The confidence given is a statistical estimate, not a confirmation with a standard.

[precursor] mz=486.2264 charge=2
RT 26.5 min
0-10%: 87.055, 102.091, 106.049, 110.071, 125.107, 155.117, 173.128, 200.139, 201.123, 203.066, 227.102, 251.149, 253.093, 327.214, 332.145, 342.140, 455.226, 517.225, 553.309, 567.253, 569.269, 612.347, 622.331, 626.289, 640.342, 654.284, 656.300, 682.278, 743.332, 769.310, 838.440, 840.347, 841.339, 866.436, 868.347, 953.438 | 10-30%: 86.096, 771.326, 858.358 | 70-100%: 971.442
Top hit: LSDSNLHDA (99%)
Mods: none; Error: +2.7 ppm; Matched intensity: 80%; Bonds covered: 6 of 8; Order not shown by the fragments: H7-A9
Identified fragments:
86.096  immonium L/I
87.055  immonium N
110.071  immonium H
173.128  a2
201.123  b2
203.066  internal-SD
251.149  internal-LH
253.093  internal-HD
342.140  y3
455.226  y4
517.225  b5
569.269  y5
656.300  y6
771.326  y7
840.347  y8-H2O
841.339  y8-NH3
858.358  y8
971.442  parent

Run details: The sample analysed here came from Homo sapiens. The sample: run type: fraction series; strain: SK-N-MC expressing HLA-A*02:01; material: cells; health: Ewing sarcoma; treatment: untreated; extract: HLA class I peptides (bb7.2 immunoprecipitation); fraction: 9. No protease digestion was performed before the peptides were measured. Analysis was carried out on Orbitrap Fusion.